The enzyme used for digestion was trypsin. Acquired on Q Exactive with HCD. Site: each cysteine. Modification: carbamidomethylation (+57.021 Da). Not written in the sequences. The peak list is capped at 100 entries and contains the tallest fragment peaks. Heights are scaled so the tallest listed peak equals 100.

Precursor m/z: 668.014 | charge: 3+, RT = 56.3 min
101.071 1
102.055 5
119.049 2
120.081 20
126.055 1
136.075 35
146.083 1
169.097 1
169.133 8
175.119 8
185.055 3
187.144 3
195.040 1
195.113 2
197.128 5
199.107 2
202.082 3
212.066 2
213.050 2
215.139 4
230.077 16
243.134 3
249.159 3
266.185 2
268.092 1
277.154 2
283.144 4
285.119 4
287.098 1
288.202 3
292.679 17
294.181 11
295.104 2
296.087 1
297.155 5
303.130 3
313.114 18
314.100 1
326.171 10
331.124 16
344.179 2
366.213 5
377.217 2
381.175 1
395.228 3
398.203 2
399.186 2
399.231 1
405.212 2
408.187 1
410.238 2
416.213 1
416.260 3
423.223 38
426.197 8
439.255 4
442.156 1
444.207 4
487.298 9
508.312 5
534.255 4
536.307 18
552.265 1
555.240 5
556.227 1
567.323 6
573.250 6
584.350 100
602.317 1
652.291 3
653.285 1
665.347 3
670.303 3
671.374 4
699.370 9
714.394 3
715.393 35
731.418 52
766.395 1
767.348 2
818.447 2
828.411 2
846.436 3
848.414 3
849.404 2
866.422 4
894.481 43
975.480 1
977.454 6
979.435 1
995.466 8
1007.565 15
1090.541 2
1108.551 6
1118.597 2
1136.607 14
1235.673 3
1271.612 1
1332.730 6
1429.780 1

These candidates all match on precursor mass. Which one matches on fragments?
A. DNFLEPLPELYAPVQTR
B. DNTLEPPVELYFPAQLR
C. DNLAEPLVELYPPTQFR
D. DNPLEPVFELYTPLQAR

Choice B, DNTLEPPVELYFPAQLR.

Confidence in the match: 99%
Ions assigned: [(101.071, "imm Q"), (102.055, "imm E"), (120.081, "imm F"), (136.075, "imm Y"), (169.097, "int(PA)"), (169.133, "int(PV-CO)"), (175.119, "y1"), (187.144, "int(TL-CO)"), (195.113, "int(PP)"), (197.128, "int(PV)"), (202.082, "a2"), (212.066, "b2-H2O"), (213.050, "b2-NH3"), (215.139, "int(TL)"), (230.077, "b2"), (243.134, "int(LE)"), (249.159, "int(LY-CO)"), (277.154, "int(LY)"), (288.202, "y2"), (292.679, "y5 2+"), (294.181, "int(PPV)"), (297.155, "int(PAQ)"), (303.130, "a3"), (313.114, "b3-H2O"), (314.100, "b3-NH3"), (326.171, "int(PVE)"), (331.124, "b3"), (344.179, "int(TLE)"), (366.213, "y6 2+"), (399.231, "y3-NH3"), (408.187, "int(YFP)"), (410.238, "int(PAQL)"), (416.213, "a4"), (416.260, "y3"), (423.223, "int(EPPV)"), (426.197, "b4-H2O"), (439.255, "int(PVEL)"), (444.207, "b4"), (487.298, "y4"), (536.307, "int(PPVEL)"), (555.240, "b5-H2O"), (556.227, "b5-NH3"), (567.323, "y5-NH3"), (573.250, "b5"), (584.350, "y5"), (602.317, "int(PVELY)"), (652.291, "b6-H2O"), (670.303, "b6"), (699.370, "int(PPVELY)"), (714.394, "y6-NH3"), (715.393, "y12 2+"), (731.418, "y6"), (767.348, "b7"), (848.414, "b8-H2O"), (849.404, "b8-NH3"), (866.422, "b8"), (894.481, "y7"), (977.454, "b9-H2O"), (995.466, "b9"), (1007.565, "y8"), (1090.541, "b10-H2O"), (1108.551, "b10"), (1118.597, "y9-H2O"), (1136.607, "y9"), (1235.673, "y10"), (1271.612, "b11"), (1332.730, "y11"), (1429.780, "y12")]